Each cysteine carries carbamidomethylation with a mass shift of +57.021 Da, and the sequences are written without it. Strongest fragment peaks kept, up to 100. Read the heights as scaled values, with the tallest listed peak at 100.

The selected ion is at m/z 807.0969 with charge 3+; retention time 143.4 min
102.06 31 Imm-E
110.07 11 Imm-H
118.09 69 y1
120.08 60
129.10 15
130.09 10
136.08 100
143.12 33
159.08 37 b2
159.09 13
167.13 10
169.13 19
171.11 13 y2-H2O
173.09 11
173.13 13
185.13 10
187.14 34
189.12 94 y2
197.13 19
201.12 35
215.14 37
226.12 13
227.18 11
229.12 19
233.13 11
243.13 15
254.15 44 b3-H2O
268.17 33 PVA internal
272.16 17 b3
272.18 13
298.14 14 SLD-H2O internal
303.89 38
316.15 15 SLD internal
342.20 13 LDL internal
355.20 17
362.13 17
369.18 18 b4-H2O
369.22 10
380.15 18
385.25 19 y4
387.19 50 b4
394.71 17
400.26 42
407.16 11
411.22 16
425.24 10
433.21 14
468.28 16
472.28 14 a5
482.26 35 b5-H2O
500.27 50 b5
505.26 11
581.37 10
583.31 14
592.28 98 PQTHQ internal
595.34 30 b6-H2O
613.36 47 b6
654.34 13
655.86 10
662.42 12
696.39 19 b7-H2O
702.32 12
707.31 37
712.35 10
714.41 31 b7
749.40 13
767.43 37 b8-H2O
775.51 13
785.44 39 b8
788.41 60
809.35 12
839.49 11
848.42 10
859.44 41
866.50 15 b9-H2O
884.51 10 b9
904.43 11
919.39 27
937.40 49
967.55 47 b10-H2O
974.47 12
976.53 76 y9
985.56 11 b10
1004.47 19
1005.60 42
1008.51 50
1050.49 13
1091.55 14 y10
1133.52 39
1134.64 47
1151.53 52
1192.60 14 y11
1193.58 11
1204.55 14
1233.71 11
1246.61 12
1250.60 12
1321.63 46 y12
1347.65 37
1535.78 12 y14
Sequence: ASLDLLTAVTIETDPQTHQPVAV
Confidence: secure
Could also be: n/a
Monoisotopic mass: 2418.2642 Da
Explained intensity: 43%
Backbone bonds with an ion: 16 of 22
From protein: BPI fold-containing family A member 2 (BPIFA2, Q96DR5)
Precursor neutral mass: 2418.269 Da
Residues the ladder does not order: A1-S2, P15-Q19, P20-V21

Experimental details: Derived from Homo sapiens. Conditions of this sample: material: stimulated saliva; extract: LysC and trypsin digest; method: nano-LC C18 reversed phase, Q Exactive HF, top12 DDA HCD. The fragments were produced by HCD.